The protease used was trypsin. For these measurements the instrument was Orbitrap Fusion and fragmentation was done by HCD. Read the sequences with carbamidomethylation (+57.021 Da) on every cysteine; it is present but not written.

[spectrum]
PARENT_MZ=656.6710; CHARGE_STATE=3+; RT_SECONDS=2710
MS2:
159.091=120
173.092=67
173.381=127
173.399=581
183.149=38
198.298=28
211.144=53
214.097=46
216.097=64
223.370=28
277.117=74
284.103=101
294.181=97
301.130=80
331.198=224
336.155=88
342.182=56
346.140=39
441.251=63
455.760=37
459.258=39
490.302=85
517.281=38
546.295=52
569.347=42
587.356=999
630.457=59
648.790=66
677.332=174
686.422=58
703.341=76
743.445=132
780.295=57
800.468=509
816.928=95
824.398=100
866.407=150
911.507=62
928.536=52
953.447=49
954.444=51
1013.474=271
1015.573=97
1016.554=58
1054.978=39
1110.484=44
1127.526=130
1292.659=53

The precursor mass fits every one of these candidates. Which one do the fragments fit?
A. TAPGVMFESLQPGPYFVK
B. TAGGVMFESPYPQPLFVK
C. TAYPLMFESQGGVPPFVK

Answer: C, TAYPLMFESQGGVPPFVK. The b and y ion matches total 1 for A, 1 for B and 14 for C.

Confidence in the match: near certain, 99%
Ions assigned: b(2) at 173.09 | int PL-CO at 183.15 | int PL at 211.14 | int SQ at 216.10 | int FE at 277.12 | y(5)++ at 294.18 | b(3) at 336.16 | int PPF at 342.18 | int VPPF at 441.25 | y(4) at 490.30 | b(5) at 546.30 | y(5) at 587.36 | b(6) at 677.33 | y(6) at 686.42 | y(13)-NH3++ at 703.34 | y(7) at 743.45 | y(8) at 800.47 | y(15)++ at 816.93 | b(7) at 824.40 | y(9)-NH3 at 911.51 | y(9) at 928.54 | b(8) at 953.45 | b(8) iso1 at 954.44
Likely interfering peptide: WNFYDAWPSK, 2+, precursor 657.30. Ions: b(2) at 301.13 | y(3) at 331.20 | y(4) at 517.28 | y(7) at 866.41 | y(8) at 1013.47